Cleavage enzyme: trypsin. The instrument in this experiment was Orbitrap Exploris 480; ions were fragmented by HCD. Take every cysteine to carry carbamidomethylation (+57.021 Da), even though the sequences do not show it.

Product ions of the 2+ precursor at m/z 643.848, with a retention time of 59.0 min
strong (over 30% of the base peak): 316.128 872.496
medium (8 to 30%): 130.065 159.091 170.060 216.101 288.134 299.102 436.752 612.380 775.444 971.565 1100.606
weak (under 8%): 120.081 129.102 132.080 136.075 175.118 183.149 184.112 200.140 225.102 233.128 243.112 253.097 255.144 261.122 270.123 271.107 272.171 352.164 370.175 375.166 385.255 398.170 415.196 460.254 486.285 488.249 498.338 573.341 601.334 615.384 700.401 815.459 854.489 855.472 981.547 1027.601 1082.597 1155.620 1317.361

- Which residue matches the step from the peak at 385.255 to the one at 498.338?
  It works out to 113.083, which fits leucine or isoleucine (L/I) (residue mass 113.084).

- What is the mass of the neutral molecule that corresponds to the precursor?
  1285.681 Da, where the mass equals 2 times (m/z − 1.00728).

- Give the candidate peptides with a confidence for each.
  WEVPYNLLPR
Match probability: 0.99
Alternatives: none close

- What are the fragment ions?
  y7 872.496
b2 316.128
y8 971.565
a2 288.134
W immonium 159.091
y7 2+ 436.752
y9 1100.606
y5 612.380
y6 775.444
int PYNL 488.249
y2 272.171
int PY-CO 233.128
b3 415.196
int PYN 375.166
int PYNLL 601.334
y2-NH3 255.144
y1 175.118
y3 385.255
y4 498.338
int PY 261.122
y8 2+ 486.285
Y immonium 136.075
y9-H2O 1082.597
y7-NH3 855.472

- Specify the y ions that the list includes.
  y1, y2, y3, y4, y5, y6, y7, y8 and y9.